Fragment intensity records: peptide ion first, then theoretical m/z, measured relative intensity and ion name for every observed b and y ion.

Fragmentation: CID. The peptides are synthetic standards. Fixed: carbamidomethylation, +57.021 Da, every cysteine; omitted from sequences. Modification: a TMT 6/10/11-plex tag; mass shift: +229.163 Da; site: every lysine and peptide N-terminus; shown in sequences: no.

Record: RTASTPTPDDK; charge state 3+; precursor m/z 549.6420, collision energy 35
244.163;49 [b2^2+],
246.155;16 [y2^2+],
323.198;65 [b4^2+],
352.195;557 [y4^2+],
373.722;82 [b5^2+],
376.276;557 [y1],
386.271;16 [b1],
402.719;115 [y5^2+],
422.248;65 [b6^2+],
451.245;377 [y6^2+],
472.772;917 [b7^2+],
487.319;131 [b2],
491.303;459 [y2],
501.769;65 [y7^2+],
521.298;229 [b8^2+],
558.356;16 [b3],
578.812;442 [b9^2+],
606.330;262 [y3],
631.327;49 [y10^2+],
636.325;606 [b10^2+],
645.388;98 [b4],
703.382;999 [y4],
746.436;295 [b5],
804.430;65 [y5],
901.483;82 [y6],
944.536;213 [b7],
1002.531;33 [y7]

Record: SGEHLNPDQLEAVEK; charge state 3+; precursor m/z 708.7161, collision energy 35
253.163;10 [y2^2+],
317.202;10 [b1],
320.666;60 [b4^2+],
374.224;10 [b2],
376.276;689 [y1],
377.208;140 [b5^2+],
434.230;280 [b6^2+],
482.756;40 [b7^2+],
503.266;70 [b3],
505.318;589 [y2],
523.308;30 [y7^2+],
540.270;220 [b8^2+],
580.822;20 [y8^2+],
604.387;849 [y3],
629.348;360 [y9^2+],
640.325;140 [b4],
660.841;639 [b10^2+],
675.424;879 [y4],
686.370;170 [y10^2+],
725.362;669 [b11^2+],
742.912;20 [y11^2+],
753.409;220 [b5],
760.881;999 [b12^2+],
804.466;400 [y5],
810.415;500 [b13^2+],
811.441;140 [y12^2+],
867.452;490 [b6],
874.936;330 [b14^2+],
875.962;500 [y13^2+],
904.473;10 [y14^2+],
917.551;140 [y6],
964.505;50 [b7],
1045.609;80 [y7],
1079.532;60 [b8],
1160.636;20 [y8],
1257.689;90 [y9],
1371.732;10 [y10]

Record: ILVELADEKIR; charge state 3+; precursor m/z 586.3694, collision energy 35
175.119;50 [y1],
288.203;10 [y2],
323.234;140 [y3^2+],
343.254;190 [b1],
387.755;999 [y4^2+],
445.269;60 [y5^2+],
456.338;170 [b2],
480.787;40 [y6^2+],
537.329;400 [y7^2+],
555.407;140 [b3],
601.851;40 [y8^2+],
645.461;20 [y3],
651.385;120 [y9^2+],
684.449;400 [b4],
707.927;400 [y10^2+],
735.453;160 [b9^2+],
774.503;40 [y4],
791.995;210 [b10^2+],
797.533;120 [b5],
868.570;50 [b6],
889.530;20 [y5],
960.568;30 [y6],
983.597;280 [b7],
1073.652;20 [y7],
1112.640;40 [b8],
1202.694;20 [y8]

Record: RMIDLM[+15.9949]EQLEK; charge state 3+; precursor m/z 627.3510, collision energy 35
373.215;999 [b4^2+],
373.734;416 [y4^2+],
376.276;500 [y1],
429.757;166 [b5^2+],
503.275;166 [b6^2+],
505.318;833 [y2],
517.312;250 [b2],
568.315;416 [y7^2+],
631.825;166 [b8^2+],
688.367;333 [b9^2+],
745.423;166 [b4],
746.461;333 [y4],
747.891;83 [y10^2+],
752.889;250 [b10^2+],
858.507;83 [b5],
875.504;166 [y5],
1135.623;166 [y7]

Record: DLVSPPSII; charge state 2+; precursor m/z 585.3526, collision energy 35
245.186;27 [y2],
526.324;810 [y5],
557.350;459 [b3],
613.356;459 [y6],
644.382;999 [b4],
925.519;81 [b7]

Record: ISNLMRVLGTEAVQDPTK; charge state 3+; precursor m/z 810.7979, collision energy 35
343.254;30 [b1],
376.276;130 [y1],
472.781;20 [b6^2+],
477.323;30 [y2],
522.315;10 [b7^2+],
544.329;20 [b3],
574.376;529 [y3],
578.857;20 [b8^2+],
637.843;10 [y10^2+],
657.413;40 [b4],
689.403;50 [y4],
694.385;10 [y11^2+],
722.413;170 [b11^2+],
743.919;40 [y12^2+],
757.932;230 [b12^2+],
788.454;80 [b5],
817.462;20 [y5],
871.495;120 [b14^2+],
887.490;10 [y14^2+],
916.530;20 [y6],
929.009;999 [b15^2+],
944.032;10 [y15^2+],
944.555;20 [b6],
987.567;40 [y7],
1001.054;10 [y16^2+],
1028.059;20 [b17^2+],
1043.623;20 [b7],
1044.570;60 [y17^2+],
1156.707;20 [b8],
1514.856;30 [b12]

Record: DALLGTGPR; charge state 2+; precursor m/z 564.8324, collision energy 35
175.119;50 [y1],
215.624;50 [y4^2+],
272.172;70 [y2],
329.193;90 [y3],
345.197;739 [b1],
416.234;340 [b2],
430.241;90 [y4],
487.262;370 [y5],
529.318;609 [b3],
600.346;310 [y6],
642.402;679 [b4],
699.424;350 [b5],
713.430;280 [y7],
784.468;999 [y8],
800.472;470 [b6],
857.493;509 [b7],
954.546;100 [b8]

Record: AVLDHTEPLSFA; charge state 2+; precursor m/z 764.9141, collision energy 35
301.207;50 [b1],
324.155;20 [y3],
400.276;40 [b2],
433.750;40 [b6^2+],
498.272;320 [b7^2+],
513.360;90 [b3],
534.292;460 [y5],
546.798;180 [b8^2+],
603.340;569 [b9^2+],
614.814;30 [y11^2+],
628.387;360 [b4],
646.856;230 [b10^2+],
663.335;70 [y6],
720.390;200 [b11^2+],
866.493;90 [b6],
901.441;70 [y8],
995.536;999 [b7],
1016.468;20 [y9],
1129.552;20 [y10],
1205.673;20 [b9],
1228.621;40 [y11]

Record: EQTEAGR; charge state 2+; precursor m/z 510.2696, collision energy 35
175.119;170 [y1],
216.614;20 [y4^2+],
232.140;20 [y2],
267.138;20 [y5^2+],
303.178;759 [y3],
331.167;80 [y6^2+],
359.213;220 [b1],
432.220;60 [y4],
487.271;200 [b2],
533.268;80 [y5],
588.319;130 [b3],
661.326;180 [y6],
717.362;999 [b4],
788.399;250 [b5],
845.420;310 [b6]

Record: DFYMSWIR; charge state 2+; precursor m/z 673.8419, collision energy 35
288.203;40 [y2],
345.197;529 [b1],
428.213;170 [y6^2+],
474.282;100 [y3],
492.266;250 [b2],
561.314;220 [y4],
655.329;999 [b3],
692.355;180 [y5],
786.369;549 [b4],
855.418;679 [y6],
873.401;829 [b5],
1002.487;819 [y7],
1059.481;559 [b6],
1172.565;340 [b7]

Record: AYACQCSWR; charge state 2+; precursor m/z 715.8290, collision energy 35
301.207;648 [b1],
361.198;138 [y2],
448.230;106 [y3],
464.271;414 [b2],
484.197;32 [y7^2+],
535.308;478 [b3],
565.729;64 [y8^2+],
608.261;202 [y4],
695.338;436 [b4],
736.320;85 [y5],
823.397;404 [b5],
896.350;414 [y6],
967.387;627 [y7],
983.428;457 [b6],
1070.460;542 [b7],
1130.451;999 [y8],
1256.539;319 [b8]

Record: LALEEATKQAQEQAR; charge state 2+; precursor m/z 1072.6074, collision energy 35
343.254;257 [b1],
374.215;171 [y3],
414.291;342 [b2],
415.709;57 [y7^2+],
503.257;171 [y4],
527.375;371 [b3],
594.338;86 [y8^2+],
631.316;257 [y5],
644.862;86 [y9^2+],
656.418;628 [b4],
657.905;114 [b8^2+],
680.381;457 [y10^2+],
702.353;457 [y6],
721.935;114 [b9^2+],
744.902;599 [y11^2+],
757.453;228 [b10^2+],
785.461;828 [b5],
809.423;86 [y12^2+],
821.482;143 [b11^2+],
830.411;571 [y7],
856.498;485 [b6],
865.965;257 [y13^2+],
886.004;342 [b12^2+],
901.484;514 [y14^2+],
950.033;400 [b13^2+],
957.545;342 [b7],
985.552;657 [b14^2+],
1187.669;400 [y8],
1288.717;514 [y9],
1314.803;514 [b8],
1359.754;999 [y10],
1442.862;485 [b9],
1488.797;742 [y11],
1513.899;342 [b10],
1617.839;542 [y12],
1641.958;314 [b11],
1730.923;457 [y13],
1771.000;514 [b12],
1801.961;514 [y14],
1899.059;114 [b13],
1970.096;514 [b14]

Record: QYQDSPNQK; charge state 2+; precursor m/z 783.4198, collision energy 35
358.229;120 [b1],
376.276;60 [y1],
504.334;30 [y2],
521.292;100 [b2],
618.377;60 [y3],
649.351;100 [b3],
715.430;270 [y4],
764.378;999 [b4],
802.462;839 [y5],
851.410;90 [b5],
917.489;40 [y6],
948.462;10 [b6],
1045.548;100 [y7],
1062.505;40 [b7],
1190.564;40 [b8],
1208.611;190 [y8]

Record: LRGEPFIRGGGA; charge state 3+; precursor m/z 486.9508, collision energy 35
147.076;10 [y2],
250.181;70 [b2^2+],
278.692;70 [b3^2+],
343.254;999 [b1],
387.716;170 [y8^2+],
391.740;40 [b5^2+],
417.220;70 [y5],
452.238;70 [y9^2+],
465.274;420 [b6^2+],
480.749;130 [y10^2+],
521.816;120 [b7^2+],
530.305;140 [y6],
556.377;30 [b3],
558.799;20 [y11^2+],
599.867;40 [b8^2+],
628.377;50 [b9^2+],
656.888;10 [b10^2+],
677.373;260 [y7],
685.419;60 [b4],
774.426;519 [y8],
903.468;10 [y9],
960.490;20 [y10]